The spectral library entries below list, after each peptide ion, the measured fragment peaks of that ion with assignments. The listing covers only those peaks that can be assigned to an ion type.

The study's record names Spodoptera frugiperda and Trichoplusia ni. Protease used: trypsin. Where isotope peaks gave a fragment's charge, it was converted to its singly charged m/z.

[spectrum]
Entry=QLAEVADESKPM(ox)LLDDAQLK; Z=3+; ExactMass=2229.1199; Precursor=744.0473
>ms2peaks
129.1025 | 999 (y1-H2O)
130.0865 | 196 (y1-NH3)
147.1130 | 319 (y1)
214.1548 | 731 (a2)
224.1395 | 255 (b2-H2O)
225.1234 | 127 (b2-NH3)
242.1502 | 293 (b2)
260.1971 | 290 (y2)
295.1767 | 110 (b3-H2O)
296.1611 | 345 (b3-NH3)
300.1560 | 172 (int. AEV)
313.1873 | 179 (b3)
316.1142 | 98 (int. ADE)
403.1477 | 98 (int. ADES)
424.2193 | 150 (b4-H2O)
425.2026 | 244 (b4-NH3)
459.2930 | 266 (y4)
523.2870 | 130 (b5-H2O)
574.3215 | 191 (y5)
580.3052 | 118 (y10++)
689.3472 | 157 (y6)
709.3504 | 133 (b7-H2O)
838.3930 | 96 (b8-H2O)
1095.6066 | 732 (y10-CH4SO)
1159.6029 | 256 (y10)
1374.7422 | 90 (y12)
1618.7958 | 99 (y14)
1689.8354 | 240 (y15)
Certainty: 99%